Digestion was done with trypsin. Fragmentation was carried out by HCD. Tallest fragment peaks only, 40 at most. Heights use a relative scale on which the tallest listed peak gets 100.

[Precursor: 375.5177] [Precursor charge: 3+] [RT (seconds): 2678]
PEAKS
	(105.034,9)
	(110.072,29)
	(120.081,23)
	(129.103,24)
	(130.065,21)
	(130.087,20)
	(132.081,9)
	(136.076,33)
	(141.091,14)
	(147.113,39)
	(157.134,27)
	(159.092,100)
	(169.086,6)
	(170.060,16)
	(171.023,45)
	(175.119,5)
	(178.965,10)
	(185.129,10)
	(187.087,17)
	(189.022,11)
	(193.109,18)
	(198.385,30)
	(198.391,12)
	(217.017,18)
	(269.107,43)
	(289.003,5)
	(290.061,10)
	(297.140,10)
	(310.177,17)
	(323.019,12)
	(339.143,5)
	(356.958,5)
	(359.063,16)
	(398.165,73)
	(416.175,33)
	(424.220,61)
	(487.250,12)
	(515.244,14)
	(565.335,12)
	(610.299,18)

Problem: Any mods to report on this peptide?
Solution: No modifications to list.

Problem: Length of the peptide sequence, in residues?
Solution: Residues: 9.

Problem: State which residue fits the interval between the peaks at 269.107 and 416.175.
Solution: gap=147.068; residue=phenylalanine (F); residue mass=147.068

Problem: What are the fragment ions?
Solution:
110.072 → imm(H)
120.081 → imm(F)
129.103 → y1-H2O
130.087 → y1-NH3
136.076 → imm(Y)
147.113 → y1
159.092 → imm(W)
269.107 → b2
297.140 → y5-NH3^2
310.177 → y2
398.165 → b3-H2O
416.175 → b3
424.220 → y4
487.250 → a4
515.244 → b4
610.299 → y5

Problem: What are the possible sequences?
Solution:
#1 HMFVWGGYK [0.99]

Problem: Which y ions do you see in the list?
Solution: y1, y2, y4 and y5.

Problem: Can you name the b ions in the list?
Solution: b2, b3 and b4.